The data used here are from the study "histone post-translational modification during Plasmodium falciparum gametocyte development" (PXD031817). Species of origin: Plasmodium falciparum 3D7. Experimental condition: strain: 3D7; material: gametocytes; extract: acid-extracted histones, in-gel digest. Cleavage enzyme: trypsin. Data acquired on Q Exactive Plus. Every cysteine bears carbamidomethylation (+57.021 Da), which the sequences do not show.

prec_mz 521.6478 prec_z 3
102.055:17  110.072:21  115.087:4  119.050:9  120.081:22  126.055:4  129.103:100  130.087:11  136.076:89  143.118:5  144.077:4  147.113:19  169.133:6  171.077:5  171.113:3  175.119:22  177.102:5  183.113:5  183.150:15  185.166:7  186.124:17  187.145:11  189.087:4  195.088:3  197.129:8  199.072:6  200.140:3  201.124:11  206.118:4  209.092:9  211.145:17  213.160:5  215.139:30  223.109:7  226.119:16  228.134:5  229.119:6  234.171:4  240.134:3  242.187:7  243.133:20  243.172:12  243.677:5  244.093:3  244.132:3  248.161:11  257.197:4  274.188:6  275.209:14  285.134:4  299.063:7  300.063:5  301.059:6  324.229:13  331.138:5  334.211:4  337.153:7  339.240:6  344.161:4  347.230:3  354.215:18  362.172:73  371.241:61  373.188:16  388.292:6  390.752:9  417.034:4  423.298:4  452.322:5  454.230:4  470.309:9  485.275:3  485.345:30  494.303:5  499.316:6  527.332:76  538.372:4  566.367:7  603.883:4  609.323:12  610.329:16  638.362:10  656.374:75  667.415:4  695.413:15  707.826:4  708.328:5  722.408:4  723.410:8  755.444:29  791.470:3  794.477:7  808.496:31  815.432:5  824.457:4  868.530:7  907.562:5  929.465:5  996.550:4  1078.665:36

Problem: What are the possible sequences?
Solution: IENKPLLVEGVPVR 99%

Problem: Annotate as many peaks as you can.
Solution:
y1 175.119
y2 274.188
y3 371.241
y3++ 186.124
y4 470.309
y5 527.332
y6 656.374
y7 755.444
y8 868.530
y10 1078.665
y11++ 603.883
b2 243.133
b4 485.275
b6 695.413
b7 808.496
b8 907.562
y3-NH3 354.215
y6-H2O 638.362
b7-NH3 791.470
a2 215.139
a6 667.415
PLL internal 324.229
KPL internal 339.240
PLLV internal 423.298
KPLL internal 452.322
immonium E 102.055

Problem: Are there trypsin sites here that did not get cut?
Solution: No missed sites.

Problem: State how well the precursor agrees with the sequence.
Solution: The calculated value is m/z 521.6470, and the resulting error is +1.5 ppm.

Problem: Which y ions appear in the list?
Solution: y1, y2, y3, y4, y5, y6, y7, y8, y10 and y11.

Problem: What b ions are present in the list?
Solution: b2, b4, b6, b7 and b8.